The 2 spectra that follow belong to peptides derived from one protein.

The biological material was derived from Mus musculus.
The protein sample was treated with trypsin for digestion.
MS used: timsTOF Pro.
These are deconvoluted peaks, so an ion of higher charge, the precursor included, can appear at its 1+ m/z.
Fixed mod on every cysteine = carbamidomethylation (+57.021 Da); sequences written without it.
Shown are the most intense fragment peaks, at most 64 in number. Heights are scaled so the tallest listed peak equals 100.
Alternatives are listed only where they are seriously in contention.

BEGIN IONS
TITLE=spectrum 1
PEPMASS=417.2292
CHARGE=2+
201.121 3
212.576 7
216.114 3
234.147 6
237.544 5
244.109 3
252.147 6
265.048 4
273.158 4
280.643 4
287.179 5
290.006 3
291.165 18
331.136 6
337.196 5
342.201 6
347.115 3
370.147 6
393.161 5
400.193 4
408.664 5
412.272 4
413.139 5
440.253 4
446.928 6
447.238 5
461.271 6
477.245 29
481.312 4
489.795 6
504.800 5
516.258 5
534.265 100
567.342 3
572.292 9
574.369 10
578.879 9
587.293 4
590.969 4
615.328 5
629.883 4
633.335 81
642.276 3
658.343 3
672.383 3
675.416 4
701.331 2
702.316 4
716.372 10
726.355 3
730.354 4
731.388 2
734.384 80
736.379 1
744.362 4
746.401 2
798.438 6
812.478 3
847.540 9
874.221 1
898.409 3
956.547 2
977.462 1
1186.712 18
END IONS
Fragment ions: y2 +SK (234.147); y3 +G (291.165); y4 +W (477.245); y5 +G (534.265); y6 +V (633.335); y7 +T (734.384); b2 +VT (201.121); y3-H2O (273.158); y5-H2O (516.258); y6-H2O (615.328); y7-H2O (716.372); GW-CO internal (216.114); GW internal (244.109)
Top candidate: VTVGWGSK
Posterior probability: 99%

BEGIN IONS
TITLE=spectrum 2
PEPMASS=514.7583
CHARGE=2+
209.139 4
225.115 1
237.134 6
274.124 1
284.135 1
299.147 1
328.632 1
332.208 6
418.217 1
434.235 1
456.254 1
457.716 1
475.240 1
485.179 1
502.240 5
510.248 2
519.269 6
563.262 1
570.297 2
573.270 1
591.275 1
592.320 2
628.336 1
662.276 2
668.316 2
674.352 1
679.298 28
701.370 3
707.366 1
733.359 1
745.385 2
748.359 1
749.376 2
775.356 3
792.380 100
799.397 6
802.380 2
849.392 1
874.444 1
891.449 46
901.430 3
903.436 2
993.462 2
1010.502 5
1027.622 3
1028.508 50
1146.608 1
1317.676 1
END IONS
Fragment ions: y3 +GWR (418.217); y4 +T (519.269); y5 +C (679.298); y6 +L (792.380); y7 +V (891.449); b2 +HV (237.134); b4 +LC (510.248); b6 +TG (668.316); y4-NH3 (502.240); y6-NH3 (775.356); b3-H2O (332.208); a2 (209.139); precursor (1028.508)
Top candidate: HVLCTGWR
Posterior probability: 99%

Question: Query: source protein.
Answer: Elongator complex protein 1 (Elp1, Q7TT37).

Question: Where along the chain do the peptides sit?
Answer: VTVGWGSK (159-166), HVLCTGWR (360-367).

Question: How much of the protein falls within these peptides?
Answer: Covered residues: 16/1333 (1%).